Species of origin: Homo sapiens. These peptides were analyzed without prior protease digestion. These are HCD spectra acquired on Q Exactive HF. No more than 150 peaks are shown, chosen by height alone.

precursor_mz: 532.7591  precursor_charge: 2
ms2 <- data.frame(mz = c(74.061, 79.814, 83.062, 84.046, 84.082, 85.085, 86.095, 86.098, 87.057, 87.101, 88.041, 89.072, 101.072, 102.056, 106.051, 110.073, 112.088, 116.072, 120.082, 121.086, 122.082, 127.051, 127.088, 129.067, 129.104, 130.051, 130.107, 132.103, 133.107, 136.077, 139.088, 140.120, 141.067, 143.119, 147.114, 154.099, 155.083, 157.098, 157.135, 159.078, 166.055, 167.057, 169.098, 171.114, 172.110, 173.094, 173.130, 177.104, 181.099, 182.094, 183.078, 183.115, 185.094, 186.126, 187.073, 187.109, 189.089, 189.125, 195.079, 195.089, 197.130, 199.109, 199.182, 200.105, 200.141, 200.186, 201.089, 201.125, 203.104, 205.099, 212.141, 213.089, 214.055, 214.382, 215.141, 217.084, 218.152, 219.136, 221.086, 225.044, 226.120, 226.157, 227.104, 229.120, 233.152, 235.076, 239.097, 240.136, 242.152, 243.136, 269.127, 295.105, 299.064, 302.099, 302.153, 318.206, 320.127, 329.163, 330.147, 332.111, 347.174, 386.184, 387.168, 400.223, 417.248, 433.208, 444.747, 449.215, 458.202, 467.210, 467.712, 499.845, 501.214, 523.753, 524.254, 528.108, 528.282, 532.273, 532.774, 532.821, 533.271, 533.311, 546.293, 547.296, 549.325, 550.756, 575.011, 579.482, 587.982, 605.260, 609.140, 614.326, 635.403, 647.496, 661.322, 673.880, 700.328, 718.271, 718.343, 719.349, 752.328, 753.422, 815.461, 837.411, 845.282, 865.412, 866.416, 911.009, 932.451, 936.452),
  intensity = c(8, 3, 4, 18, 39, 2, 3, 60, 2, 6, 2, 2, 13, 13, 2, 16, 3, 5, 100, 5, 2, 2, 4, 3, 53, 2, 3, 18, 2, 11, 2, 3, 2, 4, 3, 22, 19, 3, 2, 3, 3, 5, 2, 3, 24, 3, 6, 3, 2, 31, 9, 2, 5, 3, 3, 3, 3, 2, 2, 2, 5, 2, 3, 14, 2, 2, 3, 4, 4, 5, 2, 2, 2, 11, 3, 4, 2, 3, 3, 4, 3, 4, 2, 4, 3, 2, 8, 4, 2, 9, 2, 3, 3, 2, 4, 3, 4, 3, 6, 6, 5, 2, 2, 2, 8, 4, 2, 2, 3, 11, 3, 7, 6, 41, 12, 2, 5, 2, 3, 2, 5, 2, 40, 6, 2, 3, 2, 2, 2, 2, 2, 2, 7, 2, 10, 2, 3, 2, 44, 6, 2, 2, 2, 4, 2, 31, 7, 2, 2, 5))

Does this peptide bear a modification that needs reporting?
No.

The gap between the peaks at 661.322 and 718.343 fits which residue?
The peaks are 57.021 apart, matching glycine (G) with residue mass 57.021.

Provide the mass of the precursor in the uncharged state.
It comes to 1063.504 Da, via (m/z − 1.00728) × 2.

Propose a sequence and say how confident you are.
QAFGDEREL (prob. 99%)

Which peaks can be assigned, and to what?
y1 132.103 | y3 417.248 | y4 546.293 | y5 661.322 | y6 718.343 | y7 865.412 | y7^2 433.208 | y8 936.452 | b2 200.105 | b3 347.174 | b8^2 467.210 | y2-H2O 243.136 | y3-NH3 400.223 | y4-H2O 528.282 | y6-H2O 700.328 | b2-H2O 182.094 | b2-NH3 183.078 | b3-H2O 329.163 | b3-NH3 330.147 | b4-H2O 386.184 | b4-NH3 387.168 | b5-H2O 501.214 | b8-H2O^2 458.202 | a1 101.072 | a2 172.110 | prec-H2O^2 523.753 | int. FG-CO 177.104 | int. FG 205.099 | int. GDE 302.099 | int. FGD 320.127 | imm E-H2O 84.046 | imm L/I 86.098 | imm D 88.041 | imm E 102.056 | imm R-NH3 112.088 | imm F 120.082 | imm L/I M+1 87.101 | imm F M+1 121.086 | y1 M+1 133.107 | b8^2 M+1 467.712 | prec-H2O^2 M+1 524.254 | y4 M+1 547.296 | y6 M+1 719.349 | y7 M+1 866.416

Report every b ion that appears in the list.
b2, b3 and b8.

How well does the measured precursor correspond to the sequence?
The deviation from the calculated m/z of 532.7540 is +9.6 ppm.